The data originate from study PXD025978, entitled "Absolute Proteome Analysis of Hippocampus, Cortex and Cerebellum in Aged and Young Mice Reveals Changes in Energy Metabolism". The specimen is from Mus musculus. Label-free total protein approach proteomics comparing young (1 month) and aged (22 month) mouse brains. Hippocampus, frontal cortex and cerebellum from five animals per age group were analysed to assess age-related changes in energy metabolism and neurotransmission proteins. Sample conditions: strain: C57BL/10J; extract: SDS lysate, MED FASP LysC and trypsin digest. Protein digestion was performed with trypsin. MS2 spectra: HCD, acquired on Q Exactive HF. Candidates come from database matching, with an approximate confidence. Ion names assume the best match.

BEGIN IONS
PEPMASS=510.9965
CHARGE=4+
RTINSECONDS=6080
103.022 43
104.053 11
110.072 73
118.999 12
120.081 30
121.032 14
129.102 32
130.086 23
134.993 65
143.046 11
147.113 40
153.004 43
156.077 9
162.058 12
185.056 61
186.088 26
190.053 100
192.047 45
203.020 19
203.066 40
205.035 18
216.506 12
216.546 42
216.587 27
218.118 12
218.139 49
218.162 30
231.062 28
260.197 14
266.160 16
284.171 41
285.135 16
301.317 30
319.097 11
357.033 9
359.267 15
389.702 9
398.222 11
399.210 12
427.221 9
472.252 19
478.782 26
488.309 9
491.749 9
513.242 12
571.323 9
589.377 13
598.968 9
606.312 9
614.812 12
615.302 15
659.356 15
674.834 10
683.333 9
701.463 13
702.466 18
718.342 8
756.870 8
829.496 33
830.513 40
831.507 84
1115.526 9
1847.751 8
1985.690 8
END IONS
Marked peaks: y1 = 147.113; y2 = 284.171; y5 = 659.356; y7 2+ = 427.221; y9 = 1115.526; y10 2+ = 614.812; y11 2+ = 683.333; y12 2+ = 756.870; b2 = 231.062; y1-H2O = 129.102; y1-NH3 = 130.086; y2-H2O = 266.160; y6-H2O 2+ = 389.702; y8-H2O 2+ = 491.749; y11-NH3 2+ = 674.834; a2 = 203.066; int. LFH = 398.222; Imm-H = 110.072; Imm-F = 120.081
Possible peptides:
- DDGQLFHIDFGHFLDHK (0.99)
Theoretical neutral mass: 2039.9490 Da
Organism: Mus musculus
Residues whose order the peaks leave open: G3-L5, D9-F10, G11-H12, F13-D15